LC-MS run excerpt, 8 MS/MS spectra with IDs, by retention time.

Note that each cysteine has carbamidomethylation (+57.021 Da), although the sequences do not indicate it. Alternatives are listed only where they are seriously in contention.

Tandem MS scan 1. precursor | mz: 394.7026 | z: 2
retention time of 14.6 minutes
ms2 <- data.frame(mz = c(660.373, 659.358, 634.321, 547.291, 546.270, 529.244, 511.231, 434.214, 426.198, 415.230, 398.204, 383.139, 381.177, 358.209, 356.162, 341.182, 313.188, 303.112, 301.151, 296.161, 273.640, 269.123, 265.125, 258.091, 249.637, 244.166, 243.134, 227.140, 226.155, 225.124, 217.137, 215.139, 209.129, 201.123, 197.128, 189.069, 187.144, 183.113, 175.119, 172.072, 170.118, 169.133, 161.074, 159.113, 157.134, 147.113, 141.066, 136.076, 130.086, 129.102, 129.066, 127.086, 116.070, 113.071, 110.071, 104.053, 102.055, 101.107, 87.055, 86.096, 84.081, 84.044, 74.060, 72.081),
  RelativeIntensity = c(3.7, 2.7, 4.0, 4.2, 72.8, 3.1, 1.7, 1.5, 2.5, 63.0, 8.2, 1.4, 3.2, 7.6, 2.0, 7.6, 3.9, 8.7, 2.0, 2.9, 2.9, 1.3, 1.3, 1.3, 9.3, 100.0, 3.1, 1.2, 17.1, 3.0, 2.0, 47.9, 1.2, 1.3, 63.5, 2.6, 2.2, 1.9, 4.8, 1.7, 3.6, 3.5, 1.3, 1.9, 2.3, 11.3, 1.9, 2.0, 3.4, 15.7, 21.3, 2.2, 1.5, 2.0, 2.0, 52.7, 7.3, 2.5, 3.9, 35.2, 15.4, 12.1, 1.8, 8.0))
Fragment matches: 147.113 is y1, 244.166 is y2, 358.209 is y3, 415.230 is y4, 546.270 is y5, 273.640 is y5^2+, 659.358 is y6, 243.134 is b2, 129.102 is y1-18, 130.086 is y1-17, 226.155 is y2-18, 227.140 is y2-17, 341.182 is y3-17, 398.204 is y4-17, 529.244 is y5-17, 265.125 is y5-17^2+, 225.124 is b2-18, 356.162 is b3-18, 102.055 is a1, 215.139 is a2, 161.074 is int MG-28, 172.072 is int GN, 189.069 is int MG, 269.123 is int GNP, 303.112 is int MGN, 84.044 is imm. E-18, 84.081 is imm. K-17, 86.096 is imm. L/I, 87.055 is imm. N, 101.107 is imm. K, 104.053 is imm. M
Likeliest peptide: EIMGNPK (prob. 0.99)
Modifications: none

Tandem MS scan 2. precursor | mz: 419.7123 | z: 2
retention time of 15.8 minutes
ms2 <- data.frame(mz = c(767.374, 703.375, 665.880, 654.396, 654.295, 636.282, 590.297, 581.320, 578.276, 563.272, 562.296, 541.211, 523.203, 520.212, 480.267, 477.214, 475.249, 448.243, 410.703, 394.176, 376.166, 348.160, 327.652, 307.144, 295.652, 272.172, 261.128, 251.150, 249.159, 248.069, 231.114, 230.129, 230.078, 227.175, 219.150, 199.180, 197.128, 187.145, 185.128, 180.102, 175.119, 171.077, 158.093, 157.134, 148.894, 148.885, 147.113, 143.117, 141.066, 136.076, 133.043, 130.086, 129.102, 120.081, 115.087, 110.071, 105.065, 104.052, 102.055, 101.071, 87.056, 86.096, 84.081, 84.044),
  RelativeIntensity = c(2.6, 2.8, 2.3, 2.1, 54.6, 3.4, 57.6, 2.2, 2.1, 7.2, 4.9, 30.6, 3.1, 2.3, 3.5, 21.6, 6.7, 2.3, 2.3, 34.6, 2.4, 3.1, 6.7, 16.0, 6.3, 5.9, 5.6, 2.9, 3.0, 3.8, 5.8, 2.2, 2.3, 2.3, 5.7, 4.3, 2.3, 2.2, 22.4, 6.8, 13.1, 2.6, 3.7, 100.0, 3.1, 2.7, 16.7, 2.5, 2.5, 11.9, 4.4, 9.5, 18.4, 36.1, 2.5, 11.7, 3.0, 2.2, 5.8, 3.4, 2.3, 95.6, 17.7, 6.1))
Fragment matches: 147.113 is y1, 307.144 is y2, 394.176 is y3, 541.211 is y4, 654.295 is y5, 327.652 is y5^2+, 767.374 is y6, 185.128 is b2, 129.102 is y1-18, 130.086 is y1-17, 376.166 is y3-18, 477.214 is y4-64, 523.203 is y4-18, 590.297 is y5-64, 636.282 is y5-18, 295.652 is y5-64^2+, 157.134 is a2, 410.703 is precursor-18^2+, 199.180 is int IL-28, 227.175 is int IL, 248.069 is int SC, 261.128 is int LM[Oxidation], 348.160 is int LM[Oxidation]S, 84.081 is imm. K-17, 86.096 is imm. L/I, 104.052 is imm. M, 133.043 is imm. C(cam)
Likeliest peptide: AILM[Oxidation]SCK (prob. 0.99)
Modifications: oxidation on M4

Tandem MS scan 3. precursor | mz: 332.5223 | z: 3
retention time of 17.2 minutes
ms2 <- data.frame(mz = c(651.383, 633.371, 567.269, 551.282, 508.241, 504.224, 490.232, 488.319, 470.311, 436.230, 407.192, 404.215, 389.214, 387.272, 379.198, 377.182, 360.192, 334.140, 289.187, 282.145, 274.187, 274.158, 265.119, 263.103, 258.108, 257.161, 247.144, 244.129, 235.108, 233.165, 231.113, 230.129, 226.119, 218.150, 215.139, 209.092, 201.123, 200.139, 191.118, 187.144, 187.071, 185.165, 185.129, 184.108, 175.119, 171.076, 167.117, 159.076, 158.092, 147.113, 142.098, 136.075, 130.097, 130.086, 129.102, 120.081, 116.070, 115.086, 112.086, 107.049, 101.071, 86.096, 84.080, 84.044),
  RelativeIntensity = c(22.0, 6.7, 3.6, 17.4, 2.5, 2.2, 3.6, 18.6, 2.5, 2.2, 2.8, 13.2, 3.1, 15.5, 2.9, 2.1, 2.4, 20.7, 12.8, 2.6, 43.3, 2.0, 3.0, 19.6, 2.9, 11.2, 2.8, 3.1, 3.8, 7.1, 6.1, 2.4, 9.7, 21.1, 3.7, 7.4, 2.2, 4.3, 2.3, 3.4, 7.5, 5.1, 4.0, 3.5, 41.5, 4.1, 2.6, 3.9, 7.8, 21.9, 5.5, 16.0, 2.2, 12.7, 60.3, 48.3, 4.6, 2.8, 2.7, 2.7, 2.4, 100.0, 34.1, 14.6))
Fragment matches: 175.119 is y1, 274.187 is y2, 387.272 is y3, 488.319 is y4, 651.383 is y5, 508.241 is b4, 158.092 is y1-17, 257.161 is y2-17, 470.311 is y4-18, 633.371 is y5-18, 490.232 is b4-18, 407.192 is int DKY, 84.080 is imm. K-17, 86.096 is imm. L/I, 112.086 is imm. R-17, 136.075 is imm. Y
Likeliest peptide: TDKYTIVR (prob. 0.99)
Modifications: none

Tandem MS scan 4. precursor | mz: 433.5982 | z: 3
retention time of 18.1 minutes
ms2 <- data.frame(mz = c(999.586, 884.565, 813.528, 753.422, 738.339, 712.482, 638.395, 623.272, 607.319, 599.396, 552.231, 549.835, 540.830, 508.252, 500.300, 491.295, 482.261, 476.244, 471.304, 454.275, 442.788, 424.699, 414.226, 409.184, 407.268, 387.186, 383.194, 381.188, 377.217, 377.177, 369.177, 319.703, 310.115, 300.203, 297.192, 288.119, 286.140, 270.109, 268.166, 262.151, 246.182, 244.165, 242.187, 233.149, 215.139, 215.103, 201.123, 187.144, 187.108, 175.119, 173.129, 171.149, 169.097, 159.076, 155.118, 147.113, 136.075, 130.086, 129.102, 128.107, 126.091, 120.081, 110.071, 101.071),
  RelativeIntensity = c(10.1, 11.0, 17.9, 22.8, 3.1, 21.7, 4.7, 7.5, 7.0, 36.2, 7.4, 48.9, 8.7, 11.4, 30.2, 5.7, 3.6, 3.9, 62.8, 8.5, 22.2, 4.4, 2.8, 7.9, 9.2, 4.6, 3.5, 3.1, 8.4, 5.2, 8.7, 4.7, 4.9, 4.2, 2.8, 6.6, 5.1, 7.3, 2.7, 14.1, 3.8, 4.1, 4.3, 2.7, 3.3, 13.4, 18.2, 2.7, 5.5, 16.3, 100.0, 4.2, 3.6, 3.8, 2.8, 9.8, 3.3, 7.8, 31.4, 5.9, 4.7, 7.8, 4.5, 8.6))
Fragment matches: 175.119 is y1, 471.304 is y4, 599.396 is y5, 300.203 is y5^2+, 712.482 is y6, 813.528 is y7, 407.268 is y7^2+, 884.565 is y8, 442.788 is y8^2+, 999.586 is y9, 500.300 is y9^2+, 549.835 is y10^2+, 201.123 is b2, 454.275 is y4-17, 491.295 is y9-18^2+, 540.830 is y10-18^2+, 173.129 is a2, 169.097 is int PA, 187.108 is int VD-28, 187.144 is int TL-28, 215.103 is int VD, 215.139 is int TL, 242.187 is int LK, 270.109 is int DAT-18, 286.140 is int VDA, 288.119 is int DAT, 297.192 is int KPA, 387.186 is int VDAT
Likeliest peptide: TVVDATLKPAKR (prob. 0.99)
Modifications: none

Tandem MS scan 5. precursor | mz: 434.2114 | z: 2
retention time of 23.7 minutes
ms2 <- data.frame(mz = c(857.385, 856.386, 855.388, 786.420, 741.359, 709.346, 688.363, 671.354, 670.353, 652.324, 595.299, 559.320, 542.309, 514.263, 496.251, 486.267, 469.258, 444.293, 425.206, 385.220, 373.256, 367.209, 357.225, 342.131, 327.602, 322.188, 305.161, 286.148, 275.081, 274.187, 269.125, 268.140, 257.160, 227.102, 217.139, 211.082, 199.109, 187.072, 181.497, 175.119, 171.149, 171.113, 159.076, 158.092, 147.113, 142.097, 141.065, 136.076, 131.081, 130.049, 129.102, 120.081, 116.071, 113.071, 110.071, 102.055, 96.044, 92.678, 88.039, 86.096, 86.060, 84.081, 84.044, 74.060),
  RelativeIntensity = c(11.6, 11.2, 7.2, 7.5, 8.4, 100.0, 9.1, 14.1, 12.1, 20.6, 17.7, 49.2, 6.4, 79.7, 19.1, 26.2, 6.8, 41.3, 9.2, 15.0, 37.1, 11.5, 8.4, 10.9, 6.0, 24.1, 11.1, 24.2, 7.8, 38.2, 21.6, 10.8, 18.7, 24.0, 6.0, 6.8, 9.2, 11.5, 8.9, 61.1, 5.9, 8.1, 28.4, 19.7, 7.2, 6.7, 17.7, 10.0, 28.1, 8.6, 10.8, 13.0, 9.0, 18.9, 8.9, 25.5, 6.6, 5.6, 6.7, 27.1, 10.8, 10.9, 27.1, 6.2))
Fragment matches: 175.119 is y1, 322.188 is y2, 595.299 is y4, 652.324 is y5, 709.346 is y6, 159.076 is b2, 158.092 is y1-17, 305.161 is y2-17, 141.065 is b2-18, 131.081 is a2, 425.206 is precursor-18^2+, 275.081 is int GGC, 74.060 is imm. T, 86.096 is imm. L/I, 120.081 is imm. F
Likeliest peptide: GTGGCIFR (prob. 0.99)
Modifications: only the fixed ones

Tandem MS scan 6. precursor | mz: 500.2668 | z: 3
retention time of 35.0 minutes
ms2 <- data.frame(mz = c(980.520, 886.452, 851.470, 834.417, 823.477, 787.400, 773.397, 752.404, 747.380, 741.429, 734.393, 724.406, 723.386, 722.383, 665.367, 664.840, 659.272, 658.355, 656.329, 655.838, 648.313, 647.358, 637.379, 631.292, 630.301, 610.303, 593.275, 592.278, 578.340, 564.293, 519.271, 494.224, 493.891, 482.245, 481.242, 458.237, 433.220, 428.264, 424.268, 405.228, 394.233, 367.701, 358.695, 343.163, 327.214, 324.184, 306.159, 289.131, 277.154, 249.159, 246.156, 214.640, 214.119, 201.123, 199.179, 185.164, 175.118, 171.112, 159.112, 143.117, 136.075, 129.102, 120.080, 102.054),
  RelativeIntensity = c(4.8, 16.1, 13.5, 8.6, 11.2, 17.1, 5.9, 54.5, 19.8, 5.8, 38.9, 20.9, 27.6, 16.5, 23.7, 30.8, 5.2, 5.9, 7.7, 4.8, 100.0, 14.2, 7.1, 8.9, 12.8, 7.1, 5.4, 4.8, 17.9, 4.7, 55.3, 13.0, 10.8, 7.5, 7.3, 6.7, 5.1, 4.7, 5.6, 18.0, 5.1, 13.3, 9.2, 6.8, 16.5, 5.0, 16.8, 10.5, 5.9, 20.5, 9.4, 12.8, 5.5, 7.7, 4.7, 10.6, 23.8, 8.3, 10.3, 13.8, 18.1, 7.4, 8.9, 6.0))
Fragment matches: 175.118 is y1, 306.159 is y2, 405.228 is y3, 519.271 is y4, 648.313 is y5, 747.380 is y6, 834.417 is y7, 664.840 is y12^2+, 171.112 is b2, 327.214 is b3, 424.268 is b4, 578.340 is b6, 665.367 is b7, 752.404 is b8, 851.470 is b9, 980.520 is b10, 289.131 is y2-17, 630.301 is y5-18, 631.292 is y5-17, 655.838 is y12-18^2+, 656.329 is y12-17^2+, 647.358 is b7-18, 324.184 is b7-18^2+, 734.393 is b8-18, 367.701 is b8-18^2+, 482.245 is b10-17^2+, 143.117 is a2, 637.379 is a7, 724.406 is a8, 823.477 is a9, 214.119 is int NV, 343.163 is int VEN, 102.054 is imm. E
Likeliest peptide: AVRPPGSSVENVMR (prob. 0.99)
Modifications: none

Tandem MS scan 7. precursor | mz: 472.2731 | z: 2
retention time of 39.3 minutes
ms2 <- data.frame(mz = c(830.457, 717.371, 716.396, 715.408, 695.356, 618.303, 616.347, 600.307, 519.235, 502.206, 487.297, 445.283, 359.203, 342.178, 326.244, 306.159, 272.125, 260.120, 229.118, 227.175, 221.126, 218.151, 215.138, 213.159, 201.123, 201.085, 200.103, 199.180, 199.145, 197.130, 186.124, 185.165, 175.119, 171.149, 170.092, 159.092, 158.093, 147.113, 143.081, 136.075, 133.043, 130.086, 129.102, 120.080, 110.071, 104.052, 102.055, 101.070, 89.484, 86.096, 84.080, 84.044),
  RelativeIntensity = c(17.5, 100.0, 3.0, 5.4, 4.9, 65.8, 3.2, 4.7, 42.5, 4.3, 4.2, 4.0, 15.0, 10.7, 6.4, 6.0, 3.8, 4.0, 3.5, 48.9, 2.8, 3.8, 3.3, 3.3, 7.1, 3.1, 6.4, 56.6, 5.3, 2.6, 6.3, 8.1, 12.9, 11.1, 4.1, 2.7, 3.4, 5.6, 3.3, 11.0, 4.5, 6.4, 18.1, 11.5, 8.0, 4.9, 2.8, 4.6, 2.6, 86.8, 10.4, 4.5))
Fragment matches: 175.119 is y1, 359.203 is y3, 519.235 is y4, 260.120 is y4^2+, 618.303 is y5, 717.371 is y6, 830.457 is y7, 227.175 is b2, 326.244 is b3, 158.093 is y1-17, 342.178 is y3-17, 502.206 is y4-17, 199.180 is a2, 171.149 is int VV-28, 185.165 is int LV-28, 199.145 is int VV, 213.159 is int LV, 86.096 is imm. L/I, 133.043 is imm. C(cam)
Likeliest peptide: LLVVCPSR (prob. 0.99)
Modifications: only the fixed ones

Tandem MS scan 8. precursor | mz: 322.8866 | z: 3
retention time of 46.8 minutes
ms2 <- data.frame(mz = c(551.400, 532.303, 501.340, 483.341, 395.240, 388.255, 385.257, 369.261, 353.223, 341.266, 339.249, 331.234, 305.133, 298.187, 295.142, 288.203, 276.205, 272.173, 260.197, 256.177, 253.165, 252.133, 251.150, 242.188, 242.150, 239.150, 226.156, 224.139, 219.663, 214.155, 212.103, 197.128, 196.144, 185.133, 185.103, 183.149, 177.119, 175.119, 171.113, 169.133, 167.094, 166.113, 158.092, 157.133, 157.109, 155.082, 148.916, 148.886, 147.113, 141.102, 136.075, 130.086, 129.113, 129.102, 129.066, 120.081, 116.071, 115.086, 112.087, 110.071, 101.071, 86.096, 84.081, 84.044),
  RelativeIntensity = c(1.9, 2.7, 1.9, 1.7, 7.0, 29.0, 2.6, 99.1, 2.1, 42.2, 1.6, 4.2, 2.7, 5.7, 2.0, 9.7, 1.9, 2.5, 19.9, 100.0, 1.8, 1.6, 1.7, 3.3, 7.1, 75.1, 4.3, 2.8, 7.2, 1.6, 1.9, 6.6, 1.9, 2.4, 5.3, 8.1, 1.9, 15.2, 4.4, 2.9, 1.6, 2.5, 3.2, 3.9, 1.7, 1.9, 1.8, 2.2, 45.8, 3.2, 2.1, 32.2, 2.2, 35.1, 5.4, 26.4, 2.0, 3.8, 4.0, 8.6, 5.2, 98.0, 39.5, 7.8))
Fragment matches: 147.113 is y1, 260.197 is y2, 331.234 is y3, 388.255 is y4, 501.340 is y5, 256.177 is b2, 369.261 is b3, 185.133 is b3^2+, 129.102 is y1-18, 130.086 is y1-17, 242.188 is y2-18, 239.150 is b2-17, 120.081 is b2-17^2+, 341.266 is a3, 101.071 is int GA-28, 129.066 is int GA, 171.113 is int IG, 242.150 is int IGA, 84.081 is imm. K-17, 86.096 is imm. L/I, 112.087 is imm. R-17, 129.113 is imm. R
Likeliest peptide: VRIPIGALK (prob. 0.99)
Modifications: none

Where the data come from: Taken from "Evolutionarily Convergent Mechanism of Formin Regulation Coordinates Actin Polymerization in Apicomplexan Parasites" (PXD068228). organism=Toxoplasma gondii ME49. Sample details: strain: ME49; extract: in-gel tryptic digest. Digestion: trypsin. MS/MS acquired on Orbitrap Eclipse.